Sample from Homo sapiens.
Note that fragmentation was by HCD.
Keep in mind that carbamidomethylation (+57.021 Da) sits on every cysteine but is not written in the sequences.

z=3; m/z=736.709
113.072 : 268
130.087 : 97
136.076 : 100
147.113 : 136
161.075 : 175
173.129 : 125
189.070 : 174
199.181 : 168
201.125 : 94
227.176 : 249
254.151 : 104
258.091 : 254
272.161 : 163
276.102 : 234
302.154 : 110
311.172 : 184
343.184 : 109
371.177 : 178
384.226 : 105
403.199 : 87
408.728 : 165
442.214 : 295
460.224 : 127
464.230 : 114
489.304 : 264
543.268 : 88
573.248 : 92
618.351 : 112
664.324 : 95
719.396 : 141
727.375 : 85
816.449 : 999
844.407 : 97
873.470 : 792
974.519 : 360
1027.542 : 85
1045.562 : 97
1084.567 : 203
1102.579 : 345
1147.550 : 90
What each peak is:
130.087: y1-NH3+
147.113: y1+
161.075: a2+
173.129: int. SL-CO
189.070: b2+
201.125: int. SL
254.151: int. SLA-H2O
258.091: b3-H2O+
272.161: int. SLA
276.102: b3+
302.154: int. GLM
371.177: b4-H2O+
403.199: int. MSLA
408.728: y7++
442.214: b5-H2O+
460.224: b5+
489.304: y4+
618.351: y5+
719.396: y6+
816.449: y7+
844.407: b9-H2O+
873.470: y8+
974.519: y9+
1027.542: y10-H2O+
1045.562: y10+
1084.567: y11-H2O+
1102.579: y11+
Peptide matches: {"GMSLAMTGLMLGATGPTETQIK": "confident"}
Modified residues: none
Elemental formula: C93H162N24O31S3
Monoisotopic mass: 2207.1000 Da
Bonds covered: 12 of 21
Protein: Protein Z-dependent protease inhibitor (SERPINA10, Q9UK55)
Residues the ladder does not order: G1-M2, L4-A5, M6-L11, T19-I21